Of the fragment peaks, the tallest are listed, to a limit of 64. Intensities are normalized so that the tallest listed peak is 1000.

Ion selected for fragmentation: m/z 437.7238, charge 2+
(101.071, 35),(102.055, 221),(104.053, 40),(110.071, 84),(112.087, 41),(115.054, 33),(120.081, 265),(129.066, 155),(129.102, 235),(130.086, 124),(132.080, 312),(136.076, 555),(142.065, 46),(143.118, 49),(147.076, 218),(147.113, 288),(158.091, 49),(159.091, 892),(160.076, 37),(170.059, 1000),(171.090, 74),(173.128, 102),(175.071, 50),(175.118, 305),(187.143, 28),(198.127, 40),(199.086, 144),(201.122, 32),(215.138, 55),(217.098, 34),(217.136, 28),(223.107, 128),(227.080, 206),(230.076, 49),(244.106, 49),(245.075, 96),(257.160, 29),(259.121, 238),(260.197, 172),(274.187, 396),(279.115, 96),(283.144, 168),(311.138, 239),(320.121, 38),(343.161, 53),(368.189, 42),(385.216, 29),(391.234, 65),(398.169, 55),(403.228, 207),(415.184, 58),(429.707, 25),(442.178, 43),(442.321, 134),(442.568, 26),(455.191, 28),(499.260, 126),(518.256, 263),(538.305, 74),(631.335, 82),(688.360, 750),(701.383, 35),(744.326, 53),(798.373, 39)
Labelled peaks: 175.118 is y1 +R; 274.187 is y2 +V; 403.228 is y3 +E; 518.256 is y4 +D; 631.335 is y5 +L; 688.360 is y6 +G; 244.106 is b2 +WG; 158.091 is y1-NH3; 257.160 is y2-NH3; 385.216 is y3-H2O; 415.184 is internal GLDE; 102.055 is imm(E); 112.087 is imm(R-NH3); 159.091 is imm(W)
Interpretation: WGLDEVR
Posterior probability: 99%
Close rivals: none
Modifications: none; Formula: C39H59N11O12; Intensity explained: 35%; Bonds covered: 6 of 6; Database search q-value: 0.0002; From protein: GTPase Obg (obg, A0AA87NTV2); Precursor neutral mass: 873.433 Da; Residues the ladder does not order: none

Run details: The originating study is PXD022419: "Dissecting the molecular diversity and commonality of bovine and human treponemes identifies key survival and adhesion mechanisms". Enzyme used for proteolysis: trypsin. The mass spectrometer was Q Exactive.